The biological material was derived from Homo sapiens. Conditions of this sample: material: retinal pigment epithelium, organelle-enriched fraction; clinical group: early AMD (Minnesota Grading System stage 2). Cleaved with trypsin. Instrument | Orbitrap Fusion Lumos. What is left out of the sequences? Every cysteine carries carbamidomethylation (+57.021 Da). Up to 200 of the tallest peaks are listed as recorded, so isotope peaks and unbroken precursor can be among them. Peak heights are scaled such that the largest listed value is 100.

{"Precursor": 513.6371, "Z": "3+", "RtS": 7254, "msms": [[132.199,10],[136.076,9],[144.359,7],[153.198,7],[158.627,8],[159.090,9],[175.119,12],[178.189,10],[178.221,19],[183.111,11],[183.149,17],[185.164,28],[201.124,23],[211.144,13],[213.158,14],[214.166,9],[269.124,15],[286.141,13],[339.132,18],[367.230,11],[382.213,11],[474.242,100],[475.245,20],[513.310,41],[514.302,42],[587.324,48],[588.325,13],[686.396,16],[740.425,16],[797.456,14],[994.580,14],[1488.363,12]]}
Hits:
- VLTGNAIALVLGGGGAR (confidence 90%)
Mods: none
Chemical formula: C67H119N21O20
Monoisotopic mass: 1537.8940 Da
Mass error: -3.0 ppm
Taxon: Homo sapiens
Precursor neutral mass: 1537.889 Da
Residues whose order the peaks leave open: V1-L2, T3-A8, G12-A16
Fragment ions:
  474.242 y6
  587.324 y7
  185.164 a2
  475.245 y6 13C
  740.425 b8
  686.396 y8
  213.158 b2
  588.325 y7 13C
  175.119 y1